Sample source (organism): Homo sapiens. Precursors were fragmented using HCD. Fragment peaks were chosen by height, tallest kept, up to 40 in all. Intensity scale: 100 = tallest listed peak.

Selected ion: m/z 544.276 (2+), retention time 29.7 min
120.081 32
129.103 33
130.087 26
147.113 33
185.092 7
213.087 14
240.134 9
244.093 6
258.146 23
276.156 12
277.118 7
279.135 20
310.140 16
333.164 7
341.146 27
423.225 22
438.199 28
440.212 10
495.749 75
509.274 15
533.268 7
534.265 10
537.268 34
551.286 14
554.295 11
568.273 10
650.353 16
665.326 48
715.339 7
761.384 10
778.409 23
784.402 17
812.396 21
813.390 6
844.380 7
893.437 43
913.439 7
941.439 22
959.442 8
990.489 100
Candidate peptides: {"PPDQVQFEK": 0.99}
Mods: none
Intensity explained: 91%
Backbone bonds with an ion: 8 of 8
Protein match: Hepatocyte growth factor-like protein (MST1, P26927)
Protein positions: 459-467
Organism: Homo sapiens
Precursor neutral mass: 1086.537 Da
Residues the ladder does not order: none
Annotation: y1+ = 147.11 | y2+ = 276.16 | y3+ = 423.23 | y4+ = 551.29 | y5+ = 650.35 | y6+ = 778.41 | y7+ = 893.44 | y8+ = 990.49 | y8++ = 495.75 | b3+ = 310.14 | b4+ = 438.20 | b5+ = 537.27 | b6+ = 665.33 | b7+ = 812.40 | b8+ = 941.44 | y1-H2O+ = 129.10 | y1-NH3+ = 130.09 | y2-H2O+ = 258.15 | y4-H2O+ = 533.27 | y6-NH3+ = 761.38 | a5+ = 509.27 | a7+ = 784.40 | a8+ = 913.44 | internal-PD-CO = 185.09 | internal-PD = 213.09 | internal-DQ = 244.09 | internal-FE = 277.12 | internal-PDQ = 341.15 | internal-PDQV = 440.21 | internal-PDQVQ = 568.27 | internal-PDQVQF = 715.34 | F immonium = 120.08